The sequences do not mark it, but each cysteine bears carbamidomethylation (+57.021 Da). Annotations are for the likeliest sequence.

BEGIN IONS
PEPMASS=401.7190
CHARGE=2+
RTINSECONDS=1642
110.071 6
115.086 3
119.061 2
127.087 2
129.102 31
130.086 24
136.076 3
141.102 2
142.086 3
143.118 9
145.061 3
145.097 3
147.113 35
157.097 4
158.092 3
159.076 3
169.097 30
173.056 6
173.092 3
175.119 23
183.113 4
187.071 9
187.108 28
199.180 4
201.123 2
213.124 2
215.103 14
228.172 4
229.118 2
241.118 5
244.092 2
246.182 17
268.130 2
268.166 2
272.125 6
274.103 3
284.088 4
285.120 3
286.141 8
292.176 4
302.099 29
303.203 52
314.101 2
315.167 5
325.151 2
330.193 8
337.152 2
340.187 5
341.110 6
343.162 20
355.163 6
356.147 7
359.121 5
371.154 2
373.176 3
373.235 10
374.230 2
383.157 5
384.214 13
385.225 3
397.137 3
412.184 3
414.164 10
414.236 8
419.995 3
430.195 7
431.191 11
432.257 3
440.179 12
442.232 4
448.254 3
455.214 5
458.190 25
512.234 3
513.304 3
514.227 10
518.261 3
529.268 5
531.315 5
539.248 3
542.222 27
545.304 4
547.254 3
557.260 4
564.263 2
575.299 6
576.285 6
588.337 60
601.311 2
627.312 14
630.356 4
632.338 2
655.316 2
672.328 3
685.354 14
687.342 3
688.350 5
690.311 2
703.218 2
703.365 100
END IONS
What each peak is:
y(1)-H2O 129.102
y(1)-NH3 130.086
internal DG-CO 145.061
y(1) 147.113
internal VG 157.097
internal GE-CO 159.076
internal DG 173.056
internal GE 187.071
a(2) 187.108
internal EV-CO 201.123
b(2) 215.103
y(2)-H2O 228.172
internal EV 229.118
y(2) 246.182
internal GEV-H2O 268.130
b(3) 272.125
internal DGE-H2O 284.088
internal GEV 286.141
internal DGE 302.099
y(3) 303.203
internal GEVG 343.162
b(4)-H2O 383.157
y(5)-H2O 513.304
y(5) 531.315
b(6)-H2O 539.248
b(6) 557.260
y(6) 588.337
y(7)-H2O 685.354
y(7) 703.365
Top hit: VDGEVGVK
ID confidence: firm, 99%
Error: +0.3 ppm; Backbone bonds with an ion: 6 of 7; From protein: Fructose-bisphosphate aldolase (fba, P9WQA3); Residues: 301-308; Residues whose order the peaks leave open: E4-V5
Likely co-fragmented peptide: VASPSVSR, 2+, precursor 401.72. Ions: y(1) 175.119, b(5) 442.232, y(4) 448.254, y(5) 545.304, y(6) 632.338

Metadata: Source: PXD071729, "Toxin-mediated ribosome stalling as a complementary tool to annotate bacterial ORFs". Sample origin: Mycobacterium tuberculosis H37Rv. Digest: trypsin. Acquisition was done on Orbitrap Eclipse.